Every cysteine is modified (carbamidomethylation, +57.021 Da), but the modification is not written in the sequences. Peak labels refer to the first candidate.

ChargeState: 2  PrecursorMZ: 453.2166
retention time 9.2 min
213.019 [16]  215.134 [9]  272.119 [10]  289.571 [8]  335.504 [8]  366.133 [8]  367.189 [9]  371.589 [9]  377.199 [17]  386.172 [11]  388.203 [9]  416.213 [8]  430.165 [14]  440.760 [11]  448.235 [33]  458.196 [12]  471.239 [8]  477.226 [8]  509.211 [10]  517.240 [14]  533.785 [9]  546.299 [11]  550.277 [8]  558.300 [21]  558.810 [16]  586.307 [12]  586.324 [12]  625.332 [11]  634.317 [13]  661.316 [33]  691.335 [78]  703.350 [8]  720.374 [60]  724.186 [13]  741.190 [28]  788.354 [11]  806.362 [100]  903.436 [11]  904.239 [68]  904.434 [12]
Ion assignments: 806.362 (y7), 691.335 (y6), 448.235 (y4), 377.199 (y3), 430.165 (int DGWA), 634.317 (y5), 458.196 (b4), 788.354 (y7-H2O), 272.119 (b3)
Peptide call: VDGWATEK
Est. probability: 99%
Calculated mass: 904.4290 Da; Precursor error: -11.5 ppm; Cleavages seen: 5 of 7; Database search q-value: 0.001; Precursor neutral mass: 904.419 Da

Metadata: Proteins were proteolysed with trypsin.